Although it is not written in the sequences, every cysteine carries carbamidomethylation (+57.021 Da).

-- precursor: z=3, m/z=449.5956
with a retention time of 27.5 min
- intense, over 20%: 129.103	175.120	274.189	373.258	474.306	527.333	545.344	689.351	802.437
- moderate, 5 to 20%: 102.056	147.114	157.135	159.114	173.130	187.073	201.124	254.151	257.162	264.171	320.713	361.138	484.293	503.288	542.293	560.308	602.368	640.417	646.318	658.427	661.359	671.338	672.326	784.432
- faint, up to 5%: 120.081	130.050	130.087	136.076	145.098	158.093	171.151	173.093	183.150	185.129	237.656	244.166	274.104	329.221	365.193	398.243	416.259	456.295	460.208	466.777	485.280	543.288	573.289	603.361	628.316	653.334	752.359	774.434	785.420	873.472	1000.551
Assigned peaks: 102.056 -> Imm-E; 145.098 -> int AT-CO; 157.135 -> int LA-CO; 158.093 -> y_1-NH3; 173.093 -> int AT; 173.130 -> int TV-CO; 175.120 -> y_1; 185.129 -> int LA; 187.073 -> int GE; 201.124 -> int TV; 237.656 -> y_4²⁺; 257.162 -> y_2-NH3; 264.171 -> y_5-H2O²⁺; 274.104 -> int SGE; 274.189 -> y_2; 320.713 -> y_6-H2O²⁺; 329.221 -> b_3; 361.138 -> int SSGE; 373.258 -> y_3; 398.243 -> b_4-H2O; 456.295 -> y_4-H2O; 474.306 -> y_4; 485.280 -> b_5-H2O; 503.288 -> b_5; 527.333 -> y_5-H2O; 542.293 -> b_6-H2O; 543.288 -> b_6-H2O isotope; 545.344 -> y_5; 560.308 -> b_6; 640.417 -> y_6-H2O; 658.427 -> y_6; 661.359 -> a_7; 671.338 -> b_7-H2O; 672.326 -> b_7-NH3; 689.351 -> b_7; 774.434 -> a_8; 784.432 -> b_8-H2O; 802.437 -> b_8; 873.472 -> b_9; 1000.551 -> y_10-H2O
Proposed sequence: KTVSSGELATVVR (prob. 0.99)
Mods: none | Error: +6.3 ppm | Bond coverage: 9 of 12 | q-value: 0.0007 | Measured neutral mass: 1345.765 Da | Order taken from the database: K1-V3

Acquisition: Experimental condition: run type: standard; material: synthetic tryptic peptide pool. Note that the data were acquired on Orbitrap Fusion ETD with HCD fragmentation. Source: synthetic peptides.